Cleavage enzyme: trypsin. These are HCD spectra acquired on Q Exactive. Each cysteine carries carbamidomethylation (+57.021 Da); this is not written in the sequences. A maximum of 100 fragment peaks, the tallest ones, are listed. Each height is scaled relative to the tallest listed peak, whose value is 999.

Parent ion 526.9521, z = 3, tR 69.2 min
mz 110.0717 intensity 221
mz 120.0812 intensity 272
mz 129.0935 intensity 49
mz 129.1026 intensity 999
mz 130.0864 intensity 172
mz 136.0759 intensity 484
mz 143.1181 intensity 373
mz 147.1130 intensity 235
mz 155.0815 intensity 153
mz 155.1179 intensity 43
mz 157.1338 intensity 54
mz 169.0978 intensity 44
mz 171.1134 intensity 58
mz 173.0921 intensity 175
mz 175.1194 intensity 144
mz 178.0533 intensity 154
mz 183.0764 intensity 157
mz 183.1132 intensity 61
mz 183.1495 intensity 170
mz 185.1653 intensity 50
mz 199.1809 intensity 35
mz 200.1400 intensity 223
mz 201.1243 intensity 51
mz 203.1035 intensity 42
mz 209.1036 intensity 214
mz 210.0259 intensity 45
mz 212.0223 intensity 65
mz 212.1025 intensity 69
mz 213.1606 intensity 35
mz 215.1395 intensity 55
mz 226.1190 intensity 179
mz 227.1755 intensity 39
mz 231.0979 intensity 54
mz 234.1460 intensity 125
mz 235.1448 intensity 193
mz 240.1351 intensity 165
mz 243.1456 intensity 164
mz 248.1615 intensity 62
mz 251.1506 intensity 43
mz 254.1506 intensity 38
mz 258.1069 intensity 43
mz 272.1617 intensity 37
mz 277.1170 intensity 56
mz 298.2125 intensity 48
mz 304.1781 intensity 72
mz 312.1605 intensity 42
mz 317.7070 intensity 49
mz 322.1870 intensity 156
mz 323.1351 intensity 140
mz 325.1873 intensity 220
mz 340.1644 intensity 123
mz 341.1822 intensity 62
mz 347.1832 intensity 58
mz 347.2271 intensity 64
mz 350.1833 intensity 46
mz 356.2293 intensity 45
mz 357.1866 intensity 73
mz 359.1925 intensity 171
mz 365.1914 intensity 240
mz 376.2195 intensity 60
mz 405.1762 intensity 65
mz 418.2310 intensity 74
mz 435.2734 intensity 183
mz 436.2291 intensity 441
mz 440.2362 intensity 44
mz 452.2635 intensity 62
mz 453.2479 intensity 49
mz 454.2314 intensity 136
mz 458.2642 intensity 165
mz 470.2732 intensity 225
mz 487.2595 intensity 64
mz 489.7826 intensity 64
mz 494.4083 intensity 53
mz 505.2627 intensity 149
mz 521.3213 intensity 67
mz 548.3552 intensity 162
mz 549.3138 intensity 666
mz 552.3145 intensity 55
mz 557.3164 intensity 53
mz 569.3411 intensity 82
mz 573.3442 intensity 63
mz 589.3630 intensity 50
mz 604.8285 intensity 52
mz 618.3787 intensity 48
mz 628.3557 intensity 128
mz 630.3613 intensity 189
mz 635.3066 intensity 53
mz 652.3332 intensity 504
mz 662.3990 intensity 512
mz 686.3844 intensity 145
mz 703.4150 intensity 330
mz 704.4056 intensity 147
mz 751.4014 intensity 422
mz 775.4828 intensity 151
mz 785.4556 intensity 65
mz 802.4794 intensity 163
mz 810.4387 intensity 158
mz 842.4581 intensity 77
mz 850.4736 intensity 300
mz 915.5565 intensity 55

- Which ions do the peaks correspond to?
  y1+ +K 147.1130, y2+ +T 248.1615, y3+ +Q 376.2195, y4+ +E 505.2627, y5+ +F 652.3332, y6+ +V 751.4014, y7+ +V 850.4736, y8++ +K 489.7826, y10++ +TE 604.8285, b3+ +EAG 258.1069, b7++ 365.1914, y1-H2O+ 129.1026, y1-NH3+ 130.0864, y3-NH3+ 359.1925, y4-H2O+ 487.2595, y5-NH3+ 635.3066, b2-H2O+ 183.0764, b5-H2O+ 454.2314, b8-H2O+ 810.4387, a2+ 173.0921, internal GIT-H2O 254.1506, internal GIT 272.1617, internal FEQ 405.1762, internal TEKV 458.2642, F immonium 120.0812

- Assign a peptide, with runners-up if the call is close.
  EAGITEKVVFEQTK, probability 0.99
Likely co-fragmented peptide: NLHALILVNNKISK (3+, m/z 526.32): y2+ 234.1460, y3+ 347.2271, b4+ 436.2291, b5+ 549.3138, b6+ 662.3990, y6+ 703.4150, b7+ 775.4828, y7+ 802.4794